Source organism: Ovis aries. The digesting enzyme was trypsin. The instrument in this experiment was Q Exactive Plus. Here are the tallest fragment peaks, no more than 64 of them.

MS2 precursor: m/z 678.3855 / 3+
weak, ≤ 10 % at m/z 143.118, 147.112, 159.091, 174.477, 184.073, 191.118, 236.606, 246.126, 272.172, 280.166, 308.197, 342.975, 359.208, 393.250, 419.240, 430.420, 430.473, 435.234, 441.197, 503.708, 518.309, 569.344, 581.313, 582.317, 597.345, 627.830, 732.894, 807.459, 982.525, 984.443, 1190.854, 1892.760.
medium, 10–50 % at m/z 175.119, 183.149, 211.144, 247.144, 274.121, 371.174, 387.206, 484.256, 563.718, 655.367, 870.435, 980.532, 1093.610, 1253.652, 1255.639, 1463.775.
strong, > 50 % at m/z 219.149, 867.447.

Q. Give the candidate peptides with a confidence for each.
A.
1. FVLPLPIC[Carbamidomethyl]IIPDHVFPR (very strong)

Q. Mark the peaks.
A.
175.12	y1
183.15	LP-CO internal
211.14	LP internal
219.15	a2
246.13	IC[Carbamidomethyl]-CO internal
247.14	b2
272.17	y2
274.12	IC[Carbamidomethyl] internal
308.20	PLP internal
371.17	PIC[Carbamidomethyl] internal
387.21	IC[Carbamidomethyl]I internal
419.24	y3
484.26	LPIC[Carbamidomethyl] internal
518.31	y4
581.31	PLPIC[Carbamidomethyl] internal
597.35	PIC[Carbamidomethyl]II internal
655.37	y5
867.45	y7
980.53	y8
1093.61	y9
1253.65	y10
1463.78	y12

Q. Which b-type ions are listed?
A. b2.